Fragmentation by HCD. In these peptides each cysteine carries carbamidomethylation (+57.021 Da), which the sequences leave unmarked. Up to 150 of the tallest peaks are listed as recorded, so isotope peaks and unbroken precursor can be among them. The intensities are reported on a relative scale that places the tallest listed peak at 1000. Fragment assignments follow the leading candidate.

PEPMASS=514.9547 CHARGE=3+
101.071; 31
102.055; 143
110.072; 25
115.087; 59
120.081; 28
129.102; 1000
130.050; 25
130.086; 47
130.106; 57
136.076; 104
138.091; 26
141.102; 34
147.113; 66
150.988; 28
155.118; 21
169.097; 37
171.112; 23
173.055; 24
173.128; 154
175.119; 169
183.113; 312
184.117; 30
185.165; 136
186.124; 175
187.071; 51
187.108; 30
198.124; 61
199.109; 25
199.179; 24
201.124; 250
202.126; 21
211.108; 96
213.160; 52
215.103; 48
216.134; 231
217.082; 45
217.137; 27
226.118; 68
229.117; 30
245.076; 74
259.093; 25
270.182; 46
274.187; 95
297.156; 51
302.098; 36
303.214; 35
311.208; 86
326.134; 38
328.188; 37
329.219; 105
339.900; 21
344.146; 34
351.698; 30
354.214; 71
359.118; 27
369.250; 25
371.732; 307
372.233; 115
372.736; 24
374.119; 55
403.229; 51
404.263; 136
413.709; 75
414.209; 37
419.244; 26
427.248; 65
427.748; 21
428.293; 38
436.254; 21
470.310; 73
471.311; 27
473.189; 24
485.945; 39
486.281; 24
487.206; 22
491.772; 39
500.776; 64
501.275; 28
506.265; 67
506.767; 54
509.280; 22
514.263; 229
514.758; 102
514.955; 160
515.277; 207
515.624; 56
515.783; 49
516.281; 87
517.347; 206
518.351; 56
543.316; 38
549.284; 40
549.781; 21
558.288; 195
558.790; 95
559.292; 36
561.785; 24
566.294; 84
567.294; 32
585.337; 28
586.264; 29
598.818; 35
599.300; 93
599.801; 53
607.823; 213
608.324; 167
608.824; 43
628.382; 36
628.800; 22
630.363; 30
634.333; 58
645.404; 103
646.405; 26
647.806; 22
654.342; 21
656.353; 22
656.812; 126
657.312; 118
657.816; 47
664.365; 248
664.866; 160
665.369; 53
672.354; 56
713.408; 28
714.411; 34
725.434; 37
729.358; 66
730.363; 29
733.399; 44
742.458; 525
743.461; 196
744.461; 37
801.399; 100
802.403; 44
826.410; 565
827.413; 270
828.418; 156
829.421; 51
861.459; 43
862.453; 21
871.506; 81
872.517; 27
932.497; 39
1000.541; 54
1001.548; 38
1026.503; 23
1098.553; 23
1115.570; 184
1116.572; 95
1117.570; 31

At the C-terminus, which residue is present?
Residue: arginine (R).

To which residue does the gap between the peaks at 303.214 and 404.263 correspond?
The spacing of 101.049 matches threonine (T), whose residue mass is 101.048.

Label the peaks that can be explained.
175.119 = y1, 303.214 = y2, 404.263 = y3, 517.347 = y4, 645.404 = y5, 742.458 = y6, 371.732 = y6 2+, 871.506 = y7, 436.254 = y7 2+, 1000.541 = y8, 500.776 = y8 2+, 1115.570 = y9, 558.288 = y9 2+, 607.823 = y10 2+, 664.365 = y11 2+, 485.945 = y12 3+, 216.134 = b2, 329.219 = b3, 543.316 = b5, 672.354 = b6, 801.399 = b7, 1026.503 = b9, 628.382 = y5-NH3, 725.434 = y6-NH3, 427.248 = y7-H2O 2+, 491.772 = y8-H2O 2+, 1098.553 = y9-NH3, 549.284 = y9-H2O 2+, 598.818 = y10-H2O 2+, 198.124 = b2-H2O, 199.109 = b2-NH3, 311.208 = b3-H2O, 654.342 = b6-H2O, 561.785 = b10-NH3 2+, 509.280 = p-NH3 3+, 514.955 = p 3+, 185.165 = internal LV-CO, 187.108 = internal VD-CO, 213.160 = internal LV, 215.103 = internal VD, 217.082 = internal DE-CO, 226.118 = internal PQ, 245.076 = internal DE, 259.093 = internal EE, 326.134 = internal VDE-H2O, 328.188 = internal LVD, 344.146 = internal VDE, 374.119 = internal DEE, 473.189 = internal VDEE, 101.071 = Imm-Q, 102.055 = Imm-E, 217.137 = b2 isotope, 372.233 = y6 2+ isotope, 372.736 = y6 2+ 2nd isotope, 427.748 = y7-H2O 2+ isotope, 486.281 = y12 3+ isotope, 501.275 = y8 2+ isotope, 518.351 = y4 isotope, 549.781 = y9-H2O 2+ isotope, 558.790 = y9 2+ isotope, 559.292 = y9 2+ 2nd isotope, 608.324 = y10 2+ isotope, 608.824 = y10 2+ 2nd isotope, 646.405 = y5 isotope, 664.866 = y11 2+ isotope, 665.369 = y11 2+ 2nd isotope, 743.461 = y6 isotope, 744.461 = y6 2nd isotope, 802.403 = b7 isotope, 872.517 = y7 isotope, 1001.548 = y8 isotope, 1116.572 = y9 isotope, 1117.570 = y9 2nd isotope

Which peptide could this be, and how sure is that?
SKLVDEEPQLTKR
Estimated probability: 0.99
Could also be: none found